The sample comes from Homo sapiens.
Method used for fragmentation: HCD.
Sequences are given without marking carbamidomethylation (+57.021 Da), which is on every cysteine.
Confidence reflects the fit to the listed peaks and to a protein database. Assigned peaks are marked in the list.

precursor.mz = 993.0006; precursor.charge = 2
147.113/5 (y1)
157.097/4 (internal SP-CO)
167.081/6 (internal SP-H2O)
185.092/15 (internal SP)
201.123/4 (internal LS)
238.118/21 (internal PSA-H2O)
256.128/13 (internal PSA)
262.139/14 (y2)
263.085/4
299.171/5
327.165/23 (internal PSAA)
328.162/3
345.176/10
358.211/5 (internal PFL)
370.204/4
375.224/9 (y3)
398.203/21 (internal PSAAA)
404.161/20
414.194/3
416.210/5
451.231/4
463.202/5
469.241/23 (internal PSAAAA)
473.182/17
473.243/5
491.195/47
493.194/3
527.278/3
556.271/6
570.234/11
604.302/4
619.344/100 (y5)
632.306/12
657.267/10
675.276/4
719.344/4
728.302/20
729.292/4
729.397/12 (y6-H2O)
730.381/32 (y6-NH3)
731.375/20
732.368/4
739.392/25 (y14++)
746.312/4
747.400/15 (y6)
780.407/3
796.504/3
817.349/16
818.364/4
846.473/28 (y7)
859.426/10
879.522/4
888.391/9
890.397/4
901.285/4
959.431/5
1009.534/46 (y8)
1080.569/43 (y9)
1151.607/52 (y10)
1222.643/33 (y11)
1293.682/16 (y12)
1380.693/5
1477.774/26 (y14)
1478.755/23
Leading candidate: CFLSPSAAAAYVQPFLDK
Confidence: 0.99
Runners-up: none
Matched intensity: 64% | Protein: Class E basic helix-loop-helix protein 41 (BHLHE41, Q9C0J9) | Residues: 352-369 | Protein's organism: Homo sapiens